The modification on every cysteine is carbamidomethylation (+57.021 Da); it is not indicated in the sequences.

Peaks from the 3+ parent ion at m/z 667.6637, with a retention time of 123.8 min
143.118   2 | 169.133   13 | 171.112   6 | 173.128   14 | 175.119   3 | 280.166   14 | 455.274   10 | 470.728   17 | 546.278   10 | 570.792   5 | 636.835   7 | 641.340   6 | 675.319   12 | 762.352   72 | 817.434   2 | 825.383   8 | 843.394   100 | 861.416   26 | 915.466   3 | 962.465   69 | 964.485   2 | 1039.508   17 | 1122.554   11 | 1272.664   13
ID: RGQIGESDPVTVSENAWR
Confidence: very high
Close rivals: none
Modifications: none; Monoisotopic mass: 1999.9712 Da; Bonds covered: 10 of 17; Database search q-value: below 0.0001; Protein match: serine-type D-Ala-D-Ala carboxypeptidase (dacA, Q88DM2); Protein's organism: Pseudomonas putida; Precursor neutral mass: 1999.969 Da
What each peak is: y1 175.119; y4 546.278; y5 675.319; y6 762.352; y7 861.416; y8 962.465; b4 455.274; b6 641.340; b8 843.394; b9++ 470.728; b10 1039.508; b11++ 570.792; b8-H2O 825.383; b11-H2O 1122.554; int IG-CO 143.118; int IG 171.112

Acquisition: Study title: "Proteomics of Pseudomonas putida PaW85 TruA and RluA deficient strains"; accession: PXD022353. The sample was obtained from Pseudomonas putida KT2440. The protein sample was treated with trypsin for digestion. Spectra were acquired on LTQ Orbitrap XL.